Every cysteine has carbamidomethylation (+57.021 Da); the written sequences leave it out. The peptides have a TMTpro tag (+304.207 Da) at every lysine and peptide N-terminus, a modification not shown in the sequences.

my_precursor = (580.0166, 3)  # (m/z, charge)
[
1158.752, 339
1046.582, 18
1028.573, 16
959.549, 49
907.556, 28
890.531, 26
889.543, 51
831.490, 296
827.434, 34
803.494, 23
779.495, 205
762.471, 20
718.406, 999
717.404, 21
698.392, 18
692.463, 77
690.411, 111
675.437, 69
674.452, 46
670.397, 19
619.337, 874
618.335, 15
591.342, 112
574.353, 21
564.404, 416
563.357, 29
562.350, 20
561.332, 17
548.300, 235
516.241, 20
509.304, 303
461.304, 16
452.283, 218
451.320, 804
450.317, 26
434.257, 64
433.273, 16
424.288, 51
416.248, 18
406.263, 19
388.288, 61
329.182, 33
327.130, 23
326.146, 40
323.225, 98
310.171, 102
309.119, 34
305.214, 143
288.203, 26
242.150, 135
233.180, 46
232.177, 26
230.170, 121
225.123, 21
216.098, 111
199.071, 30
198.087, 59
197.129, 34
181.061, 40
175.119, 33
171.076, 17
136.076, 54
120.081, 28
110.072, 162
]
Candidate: ENAVLQSQIK
Est. probability: 99%
Modifications: only the fixed ones | Calculated monoisotopic mass: 1737.0282 Da | Share of listed intensity explained: 70% | Residues the ladder does not order: none
Peak identities:
m/z 198.087: int. QS-H2O
m/z 216.098: int. QS
m/z 242.150: int. LQ
m/z 305.214: whole tag
m/z 329.182: int. LQS
m/z 406.263: a1
m/z 434.257: b1
m/z 451.320: y1
m/z 548.300: b2
m/z 564.404: y2
m/z 591.342: a3
m/z 619.337: b3
m/z 674.452: y3-H2O
m/z 675.437: y3-NH3
m/z 690.411: a4
m/z 692.463: y3
m/z 718.406: b4
m/z 762.471: y4-NH3
m/z 779.495: y4
m/z 803.494: a5
m/z 831.490: b5
m/z 889.543: y5-H2O
m/z 890.531: y5-NH3
m/z 907.556: y5
m/z 959.549: b6
m/z 1028.573: b7-H2O
m/z 1046.582: b7

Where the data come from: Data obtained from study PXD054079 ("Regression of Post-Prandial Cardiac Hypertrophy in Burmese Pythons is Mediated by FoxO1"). Taxonomy: Python bivittatus. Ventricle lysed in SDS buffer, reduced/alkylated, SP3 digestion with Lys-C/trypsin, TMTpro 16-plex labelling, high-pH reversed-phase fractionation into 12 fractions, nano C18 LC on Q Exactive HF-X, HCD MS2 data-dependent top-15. The sample: material: heart ventricle tissue; mixed: pooled feeding timepoints (TMT multiplex). Cleavage enzyme: trypsin. Note that the instrument was Q Exactive HF-X. Multiply charged fragments may be listed at their singly charged m/z, since the data were charge-deconvoluted.